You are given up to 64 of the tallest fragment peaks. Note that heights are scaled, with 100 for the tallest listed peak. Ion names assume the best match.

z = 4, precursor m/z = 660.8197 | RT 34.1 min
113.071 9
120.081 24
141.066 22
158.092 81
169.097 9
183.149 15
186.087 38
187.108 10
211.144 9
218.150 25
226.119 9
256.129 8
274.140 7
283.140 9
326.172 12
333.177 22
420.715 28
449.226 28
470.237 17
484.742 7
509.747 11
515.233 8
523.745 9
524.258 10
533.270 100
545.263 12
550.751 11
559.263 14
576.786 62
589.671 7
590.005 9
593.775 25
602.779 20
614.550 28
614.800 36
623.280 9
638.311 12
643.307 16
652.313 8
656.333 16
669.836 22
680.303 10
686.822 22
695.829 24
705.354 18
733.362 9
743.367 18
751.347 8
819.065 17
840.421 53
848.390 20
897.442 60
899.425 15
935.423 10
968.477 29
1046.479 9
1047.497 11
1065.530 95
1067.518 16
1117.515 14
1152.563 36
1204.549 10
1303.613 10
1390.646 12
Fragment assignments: immonium F = 120.081; a2 = 158.092; internal-AP = 169.097; internal-PL-28 = 183.149; b2 = 186.087; internal-SV = 187.108; internal-PL = 211.144; y2 = 218.150; internal-PAG = 226.119; internal-SPA = 256.129; internal-SVS = 274.140; b3 = 283.140; internal-PLD = 326.172; y3 = 333.177; y8(2+) = 420.715; y9(2+) = 449.226; y4 = 470.237; y10(2+) = 484.742; y11(2+) = 533.270; y12(2+) = 576.786; y24(4+) = 614.550; y24(4+)+i = 614.800; internal-PSSVHN[+0.9840] = 623.280; y6 = 656.333; y14(2+) = 669.836; y15(2+) = 705.354; y7 = 743.367; y24(3+) = 819.065; y8 = 840.421; y9 = 897.442; y10 = 968.477; y11 = 1065.530; y12 = 1152.563
Plausible peptides:
  NAPLDSKDENFASVSPAGPSSVHN[+0.9840]AK, almost certain
Modifications: deamidation on N24 | Intensity explained: 71% | Bond coverage: 14 of 25 | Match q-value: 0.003 | Protein: Transcription regulatory protein SNF2 (SNF2, P22082) | Protein positions: 344-369

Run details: Sample source (organism): Saccharomyces cerevisiae. Conditions of this sample: material: purified SWI/SNF complex bound to nucleosomes; treatment: BS3 crosslinking; dose: 115 uM BS3; time: 2 h crosslinking. Protein digestion was performed with trypsin. Instrument = LTQ Orbitrap Elite; fragmentation = HCD.